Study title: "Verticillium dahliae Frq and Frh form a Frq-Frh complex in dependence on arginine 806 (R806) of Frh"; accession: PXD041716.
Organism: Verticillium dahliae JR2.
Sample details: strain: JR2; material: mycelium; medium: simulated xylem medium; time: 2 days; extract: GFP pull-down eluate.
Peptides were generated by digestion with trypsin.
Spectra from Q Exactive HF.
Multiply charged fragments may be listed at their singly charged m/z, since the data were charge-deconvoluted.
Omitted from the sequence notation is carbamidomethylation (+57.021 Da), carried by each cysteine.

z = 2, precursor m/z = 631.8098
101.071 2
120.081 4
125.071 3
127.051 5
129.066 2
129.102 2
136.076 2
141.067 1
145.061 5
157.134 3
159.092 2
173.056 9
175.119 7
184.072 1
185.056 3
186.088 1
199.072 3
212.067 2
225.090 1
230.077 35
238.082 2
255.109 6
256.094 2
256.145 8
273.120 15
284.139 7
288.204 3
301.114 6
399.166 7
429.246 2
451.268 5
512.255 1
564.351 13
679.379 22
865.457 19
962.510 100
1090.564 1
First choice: N[Deamidated]GGAPWDLYLR (98%)
Modified residues: deamidation on N1
Elemental formula: C58H83N15O17
Calculated mass: 1261.6091 Da
Intensity explained: 87%
Cleavages seen: 9 of 10
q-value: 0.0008
Precursor neutral mass: 1261.605 Da
Identified fragments: 175.119: y1, 288.204: y2, 451.268: y3, 564.351: y4, 679.379: y5, 865.457: y6, 962.510: y7, 1090.564: y9, 173.056: b2, 230.077: b3, 301.114: b4, 212.067: b3-H2O, 145.061: a2, 273.120: a4, 101.071: int(GA-CO), 129.066: int(GA), 186.088: int(GGA), 256.145: int(PW-CO), 284.139: int(PW), 399.166: int(PWD), 136.076: Imm-Y, 159.092: Imm-W